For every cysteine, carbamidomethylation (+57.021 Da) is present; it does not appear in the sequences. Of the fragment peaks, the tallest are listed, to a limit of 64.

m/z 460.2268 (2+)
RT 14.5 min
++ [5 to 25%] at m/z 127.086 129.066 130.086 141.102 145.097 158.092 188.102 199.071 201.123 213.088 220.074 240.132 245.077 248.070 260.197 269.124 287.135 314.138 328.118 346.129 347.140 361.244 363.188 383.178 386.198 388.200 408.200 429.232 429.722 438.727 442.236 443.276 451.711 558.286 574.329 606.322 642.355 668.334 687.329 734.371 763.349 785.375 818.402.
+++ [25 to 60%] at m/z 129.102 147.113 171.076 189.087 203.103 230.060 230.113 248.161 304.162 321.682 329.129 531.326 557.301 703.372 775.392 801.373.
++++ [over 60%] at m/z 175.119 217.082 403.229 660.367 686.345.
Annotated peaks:
- 175.119: y1 +R
- 304.162: y2 +E
- 403.229: y3 +V
- 574.329: y4 +K[Carbamyl]
- 703.372: y5 +E
- 818.402: y6 +D
- 217.082: b2 +TD
- 346.129: b3 +E
- 158.092: y1-NH3
- 287.135: y2-NH3
- 557.301: y4-NH3
- 686.345: y5-NH3
- 801.373: y6-NH3
- 199.071: b2-H2O
- 328.118: b3-H2O
- 189.087: a2
- 451.711: prec-NH3++
- 245.077: int. DE
Hits:
1. TDEK[Carbamyl]VER | 70%
2. [Carbamyl]-TDEKVER | 15%
From protein: Microsomal glutathione S-transferase 1 (Mgst1, Q91VS7)
Location: 65-71
Protein's organism: Mus musculus

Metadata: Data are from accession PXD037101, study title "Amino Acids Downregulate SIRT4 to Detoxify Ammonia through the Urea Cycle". This one is from Mus musculus. Experimental condition: material: liver; extract: carbamyl-lysine peptide immunoenrichment. Digestion protease: trypsin. For these measurements the instrument was Orbitrap Fusion Lumos and fragmentation was done by HCD.